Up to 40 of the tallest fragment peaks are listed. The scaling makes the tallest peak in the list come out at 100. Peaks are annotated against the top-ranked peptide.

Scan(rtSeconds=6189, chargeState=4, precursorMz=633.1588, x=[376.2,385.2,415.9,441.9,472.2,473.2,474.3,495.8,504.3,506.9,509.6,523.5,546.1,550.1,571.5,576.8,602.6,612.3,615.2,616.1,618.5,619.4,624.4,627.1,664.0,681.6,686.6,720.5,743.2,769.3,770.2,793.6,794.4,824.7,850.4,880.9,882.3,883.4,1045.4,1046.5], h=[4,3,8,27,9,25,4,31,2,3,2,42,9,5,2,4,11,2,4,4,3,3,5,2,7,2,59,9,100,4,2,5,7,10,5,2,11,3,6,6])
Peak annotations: 376.2 = y(1), 415.9 = y(3)(2+), 441.9 = b(6)(2+), 472.2 = y(4)(2+), 473.2 = y(2), 474.3 = y(2) M+1, 495.8 = y(9)(3+), 523.5 = b(7)(2+), 546.1 = y(5)(2+), 602.6 = y(6)(2+), 624.4 = b(4)-17, 664.0 = b(10)(2+), 720.5 = b(11)(2+), 743.2 = y(9)(2+), 769.3 = b(5), 770.2 = b(5) M+1, 824.7 = y(10)(2+), 850.4 = b(13)(2+), 880.9 = y(11)(2+), 882.3 = b(6), 883.4 = b(6) M+1, 1045.4 = b(7)
Putative peptide: (+229.16)-LQVAQLYPIAIFIK(+229.16)PK(+229.16)
Est. probability: 0.99
Molecular formula: C115[13C]12H208N23[15N]3O26; Calculated monoisotopic mass: 2528.6067 Da; Cleavages seen: 9 of 15; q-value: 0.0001; Precursor neutral mass: 2528.606 Da; Residues the ladder does not order: L1-Q5, P8-A10

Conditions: The sample was taken from Mus musculus. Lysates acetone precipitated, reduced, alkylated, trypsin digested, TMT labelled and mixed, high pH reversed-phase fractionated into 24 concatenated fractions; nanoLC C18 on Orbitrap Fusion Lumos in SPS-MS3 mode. The protease used was trypsin. Ion dissociation was performed by CID. MS2 resolution: low (0.5 m/z tolerance).